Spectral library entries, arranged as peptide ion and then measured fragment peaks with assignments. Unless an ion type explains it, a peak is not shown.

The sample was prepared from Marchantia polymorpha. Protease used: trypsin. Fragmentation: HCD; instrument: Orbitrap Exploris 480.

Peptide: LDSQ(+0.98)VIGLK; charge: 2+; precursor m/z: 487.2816
[129.102,38] <y(1)-H2O>
[130.086,21] <y(1)-NH3>
[147.113,54] <y(1)>
[201.123,70] <a(2)>
[229.118,51] <b(2)>
[260.196,10] <y(2)>
[270.181,6] <internal-VIG>
[298.139,7] <b(3)-H2O>
[314.097,9] <internal-DSQ(+0.98)-H2O>
[316.150,29] <b(3)>
[317.218,62] <y(3)>
[332.108,22] <internal-DSQ(+0.98)>
[427.181,5] <b(4)-H2O>
[430.301,45] <y(4)>
[431.177,17] <internal-DSQ(+0.98)V>
[529.370,29] <y(5)>
[658.413,15] <y(6)>
[745.444,100] <y(7)>
[842.460,20] <y(8)-H2O>
[860.471,87] <y(8)>
Match confidence: firm, 99%